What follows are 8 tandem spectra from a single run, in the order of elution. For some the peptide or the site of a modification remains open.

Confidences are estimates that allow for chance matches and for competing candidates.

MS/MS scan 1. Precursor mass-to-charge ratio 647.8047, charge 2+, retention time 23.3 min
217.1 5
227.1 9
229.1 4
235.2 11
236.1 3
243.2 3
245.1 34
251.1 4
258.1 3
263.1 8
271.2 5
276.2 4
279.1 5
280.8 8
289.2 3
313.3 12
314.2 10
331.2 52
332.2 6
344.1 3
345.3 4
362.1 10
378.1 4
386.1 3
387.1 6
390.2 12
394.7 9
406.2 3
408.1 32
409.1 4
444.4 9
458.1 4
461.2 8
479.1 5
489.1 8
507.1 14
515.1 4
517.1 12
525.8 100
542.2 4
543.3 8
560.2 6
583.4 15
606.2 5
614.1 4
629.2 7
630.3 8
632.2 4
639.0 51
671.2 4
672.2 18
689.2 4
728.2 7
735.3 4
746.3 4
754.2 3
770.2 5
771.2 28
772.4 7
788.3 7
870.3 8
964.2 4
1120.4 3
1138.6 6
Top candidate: EDYVVENDRR
Confidence in the match: very strong, 99%
Bond coverage: 8 of 9
Residues the ladder does not order: N7-D8
Assigned peaks: 217.1 a2, 227.1 b2-H2O, 245.1 b2, 313.3 y2-H2O, 331.2 y2, 345.3 y5^2+, 390.2 b3-H2O, 394.7 y6^2+, 408.1 b3, 409.1 b3 M+1, 444.4 y7^2+, 479.1 a4, 489.1 b4-H2O, 507.1 b4, 525.8 y8^2+, 542.2 y4-H2O, 543.3 y4-NH3, 560.2 y4, 583.4 y9^2+, 606.2 b5, 639.0 precursor-H2O^2+, 671.2 y5-H2O, 672.2 y5-NH3, 735.3 b6, 771.2 y6-NH3, 772.4 y6-NH3 M+1, 788.3 y6, 870.3 y7-NH3, 964.2 b8, 1120.4 b9

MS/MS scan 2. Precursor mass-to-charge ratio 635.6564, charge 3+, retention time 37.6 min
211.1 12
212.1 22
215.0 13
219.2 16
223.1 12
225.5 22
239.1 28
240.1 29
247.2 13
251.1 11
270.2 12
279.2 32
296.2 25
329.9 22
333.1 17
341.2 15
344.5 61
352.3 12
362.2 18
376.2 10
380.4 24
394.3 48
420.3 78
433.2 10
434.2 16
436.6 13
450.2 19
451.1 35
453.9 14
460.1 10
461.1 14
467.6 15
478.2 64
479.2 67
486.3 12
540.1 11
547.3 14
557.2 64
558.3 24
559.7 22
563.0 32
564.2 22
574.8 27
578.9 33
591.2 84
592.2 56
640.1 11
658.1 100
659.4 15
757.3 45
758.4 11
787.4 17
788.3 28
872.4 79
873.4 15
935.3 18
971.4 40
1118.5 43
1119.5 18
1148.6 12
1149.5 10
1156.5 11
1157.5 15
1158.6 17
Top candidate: QET[Dehydrated]HLPVFVDVTHSTGR
Confidence in the match: weak, 45%
Other candidates: QE[Dehydrated]THLPVFVDVTHSTGR [weak, 45%]
Assigned peaks, taking the likeliest candidate: 215.0 y2-NH3, 279.2 y5^2+, 296.2 b5^2+, 333.1 y3, 341.2 b3, 344.5 b6^2+, 394.3 b7^2+, 420.3 y4, 436.6 y8^2+, 450.2 a4, 460.1 b4-H2O, 461.1 b4-NH3, 467.6 b8^2+, 478.2 b4, 486.3 y9^2+, 557.2 y5, 558.3 y5 M+1, 559.7 y10^2+, 574.8 b10^2+, 591.2 b5, 658.1 y12^2+ or y6, 757.3 y7, 758.4 y7 M+1, 787.4 b7, 872.4 y8, 873.4 y8 M+1, 971.4 y9, 1118.5 y10, 1119.5 y10 M+1, 1148.6 b10, 1149.5 b10 M+1

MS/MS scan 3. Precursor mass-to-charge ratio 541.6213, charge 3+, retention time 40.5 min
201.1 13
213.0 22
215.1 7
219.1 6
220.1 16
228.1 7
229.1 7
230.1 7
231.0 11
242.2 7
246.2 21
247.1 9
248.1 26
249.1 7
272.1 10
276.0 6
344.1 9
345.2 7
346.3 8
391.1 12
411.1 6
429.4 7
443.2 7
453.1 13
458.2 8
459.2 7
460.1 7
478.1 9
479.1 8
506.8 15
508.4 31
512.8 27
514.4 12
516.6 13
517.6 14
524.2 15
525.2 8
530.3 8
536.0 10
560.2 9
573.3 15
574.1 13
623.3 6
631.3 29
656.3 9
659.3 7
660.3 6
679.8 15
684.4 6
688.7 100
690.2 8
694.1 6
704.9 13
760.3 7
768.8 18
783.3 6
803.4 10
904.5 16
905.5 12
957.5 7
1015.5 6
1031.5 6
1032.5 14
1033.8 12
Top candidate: SC[Carbamidomethyl]DDIQTFK[Butyryl]LVVK
Confidence in the match: weak, 45%
Other candidates: something unlisted [weak, 55%]
Assigned peaks: 220.1 a2, 228.1 y2-H2O, 246.2 y2, 248.1 b2, 453.1 y7^2+, 458.2 y4, 478.1 b4, 512.8 y12^3+, 516.6 y8^2+, 536.0 precursor-H2O^3+, 573.3 y9^2+ or b5-H2O, 656.3 y5, 688.7 y11^2+, 768.8 y12^2+, 803.4 y6, 904.5 y7, 1032.5 y8

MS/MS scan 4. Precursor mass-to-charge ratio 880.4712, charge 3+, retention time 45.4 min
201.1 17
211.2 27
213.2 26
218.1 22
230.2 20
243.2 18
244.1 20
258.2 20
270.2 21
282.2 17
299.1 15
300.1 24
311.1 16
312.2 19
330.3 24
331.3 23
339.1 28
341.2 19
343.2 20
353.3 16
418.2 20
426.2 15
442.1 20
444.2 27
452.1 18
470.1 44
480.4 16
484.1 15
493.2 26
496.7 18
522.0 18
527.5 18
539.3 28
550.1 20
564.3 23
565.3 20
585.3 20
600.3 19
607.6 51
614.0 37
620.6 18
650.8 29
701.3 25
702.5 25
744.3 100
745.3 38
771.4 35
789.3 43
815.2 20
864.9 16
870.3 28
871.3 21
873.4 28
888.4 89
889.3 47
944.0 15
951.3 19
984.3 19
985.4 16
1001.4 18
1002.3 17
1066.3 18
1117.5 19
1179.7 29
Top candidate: EYGLK[Butyryl]QVPIAGLSPDQEPSAASLAK
Confidence in the match: moderate, 65%
Other candidates: something unlisted [very weak, 35%]
Assigned peaks: 201.1 y2-NH3, 218.1 y2, 418.2 y4, 493.2 b8^2+, 585.3 b10^2+, 607.6 y12^2+, 614.0 b11^2+, 650.8 y13^2+, 744.3 y8, 745.3 y8 M+1, 771.4 y16^2+, 789.3 b6, 870.3 b7-H2O, 873.4 y9, 888.4 b7, 889.3 b7 M+1, 1001.4 y10

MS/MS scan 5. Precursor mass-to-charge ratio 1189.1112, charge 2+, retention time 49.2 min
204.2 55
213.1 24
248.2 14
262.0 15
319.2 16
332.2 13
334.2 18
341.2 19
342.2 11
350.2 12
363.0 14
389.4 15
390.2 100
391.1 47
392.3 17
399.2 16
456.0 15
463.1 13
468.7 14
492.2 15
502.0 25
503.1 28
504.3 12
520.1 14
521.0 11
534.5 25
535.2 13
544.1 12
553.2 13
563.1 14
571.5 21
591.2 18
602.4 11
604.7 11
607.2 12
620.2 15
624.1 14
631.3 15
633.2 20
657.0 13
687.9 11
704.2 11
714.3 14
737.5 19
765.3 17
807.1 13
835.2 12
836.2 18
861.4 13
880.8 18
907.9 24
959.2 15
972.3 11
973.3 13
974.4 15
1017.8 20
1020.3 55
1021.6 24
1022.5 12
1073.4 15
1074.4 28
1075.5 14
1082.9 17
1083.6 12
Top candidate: IINM[Oxidation]TSGQDLGPLPGELAYAATK as its M+1 isotope
Confidence in the match: strong, 90%
Bond coverage: 7 of 22
Residues the ladder does not order: I1-N3, M4-Q8, D9-E16, L17-A18, T22-K23
Assigned peaks: 248.2 y2, 319.2 y3, 341.2 b3, 390.2 y4, 553.2 y5, 737.5 y7, 861.4 b8

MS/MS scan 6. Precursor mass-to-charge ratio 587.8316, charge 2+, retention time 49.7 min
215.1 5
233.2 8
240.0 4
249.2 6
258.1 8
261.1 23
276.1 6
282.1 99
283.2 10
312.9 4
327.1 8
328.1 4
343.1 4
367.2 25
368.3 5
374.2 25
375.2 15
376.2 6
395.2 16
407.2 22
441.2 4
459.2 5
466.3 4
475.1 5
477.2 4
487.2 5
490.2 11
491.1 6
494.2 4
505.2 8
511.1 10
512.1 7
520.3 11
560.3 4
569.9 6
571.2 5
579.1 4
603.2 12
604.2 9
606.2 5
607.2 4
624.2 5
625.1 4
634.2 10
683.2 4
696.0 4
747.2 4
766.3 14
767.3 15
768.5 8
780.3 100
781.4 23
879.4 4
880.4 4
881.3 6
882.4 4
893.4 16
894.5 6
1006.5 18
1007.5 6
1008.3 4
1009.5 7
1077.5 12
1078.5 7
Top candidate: PALIPYIMEK
Confidence in the match: very strong, 99%
Bond coverage: 8 of 9
Residues the ladder does not order: E9-K10
Assigned peaks: 258.1 y2-H2O, 276.1 y2, 282.1 b3, 367.2 a4, 395.2 b4, 407.2 y3, 520.3 y4, 683.2 y5, 780.3 y6, 781.4 y6 M+1, 893.4 y7, 894.5 y7 M+1, 1006.5 y8, 1007.5 y8 M+1, 1077.5 y9, 1078.5 y9 M+1

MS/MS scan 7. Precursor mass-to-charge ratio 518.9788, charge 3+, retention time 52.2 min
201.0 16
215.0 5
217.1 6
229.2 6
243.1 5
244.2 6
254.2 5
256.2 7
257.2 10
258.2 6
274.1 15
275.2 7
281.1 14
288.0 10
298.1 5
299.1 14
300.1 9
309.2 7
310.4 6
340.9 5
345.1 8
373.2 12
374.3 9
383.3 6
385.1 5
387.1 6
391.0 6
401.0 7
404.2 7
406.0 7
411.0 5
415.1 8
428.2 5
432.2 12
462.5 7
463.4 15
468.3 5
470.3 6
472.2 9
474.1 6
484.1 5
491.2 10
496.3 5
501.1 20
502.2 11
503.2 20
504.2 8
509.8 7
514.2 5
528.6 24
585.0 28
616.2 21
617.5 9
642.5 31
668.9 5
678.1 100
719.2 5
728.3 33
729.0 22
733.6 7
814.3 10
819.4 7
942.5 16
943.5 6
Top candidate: VTADLIQK[Butyryl]IASAVR
Confidence in the match: weak, 60%
Other candidates: something unlisted [weak, 40%]
Assigned peaks: 201.0 b2, 254.2 b3-H2O, 256.2 y2-H2O, 257.2 y2-NH3, 274.1 y2, 345.1 y3, 387.1 b4, 415.1 y4-NH3, 432.2 y4, 470.3 b8^2+, 472.2 y8^2+ or a5, 503.2 y5, 504.2 y5 M+1, 528.6 y9^2+, 585.0 y10^2+, 616.2 y6, 642.5 y11^2+, 678.1 y12^2+, 728.3 y13^2+, 814.3 y7, 942.5 y8, 943.5 y8 M+1

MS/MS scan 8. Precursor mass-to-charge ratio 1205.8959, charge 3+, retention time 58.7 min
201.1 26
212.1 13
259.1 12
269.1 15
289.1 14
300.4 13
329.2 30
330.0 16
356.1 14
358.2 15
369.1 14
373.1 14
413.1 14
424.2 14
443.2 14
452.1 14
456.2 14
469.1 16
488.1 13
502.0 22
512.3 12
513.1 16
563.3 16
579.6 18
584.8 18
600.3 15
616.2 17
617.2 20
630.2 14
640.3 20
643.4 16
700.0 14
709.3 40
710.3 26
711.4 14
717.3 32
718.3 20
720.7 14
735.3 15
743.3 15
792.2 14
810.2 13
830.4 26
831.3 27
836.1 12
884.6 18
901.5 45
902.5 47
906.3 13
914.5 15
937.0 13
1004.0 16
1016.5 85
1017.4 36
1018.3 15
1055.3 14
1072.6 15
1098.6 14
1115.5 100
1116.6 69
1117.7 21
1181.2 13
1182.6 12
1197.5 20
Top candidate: GGAEENYDELRYEGFGPN[Deamidated]GSMIIVDALTNNVNR
Confidence in the match: moderate, 65%
Other candidates: GGAEEN[Deamidated]YDELRYEGFGPNGSMIIVDALTNNVNR [very weak, 10%]; GGAEENYDELRYEGFGPNGSMIIVDALTN[Deamidated]NVNR [very weak, 5%]; something unlisted [very weak, 20%]
Assigned peaks, taking the likeliest candidate: 289.1 y2, 616.2 y5, 717.3 y6, 830.4 y7, 901.5 y8, 1016.5 y9, 1017.4 y9 M+1, 1072.6 b20^2+, 1115.5 y10, 1116.6 y10 M+1

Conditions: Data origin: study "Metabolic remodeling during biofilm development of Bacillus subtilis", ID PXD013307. The sample was sourced from Bacillus subtilis subsp. subtilis NCIB 3610 = ATCC 6051 = DSM 10. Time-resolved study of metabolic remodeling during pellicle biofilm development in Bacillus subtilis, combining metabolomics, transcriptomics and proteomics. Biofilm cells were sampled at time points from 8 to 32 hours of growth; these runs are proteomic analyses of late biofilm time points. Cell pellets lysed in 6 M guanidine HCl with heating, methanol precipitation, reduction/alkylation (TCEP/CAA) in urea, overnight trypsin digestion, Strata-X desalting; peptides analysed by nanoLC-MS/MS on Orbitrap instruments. Recorded for this sample: strain: NCIB 3610; material: pellicle biofilm cells; time: 28 h. The protease here was trypsin. Fragmented by HCD. Fragment tolerance: 0.5 m/z.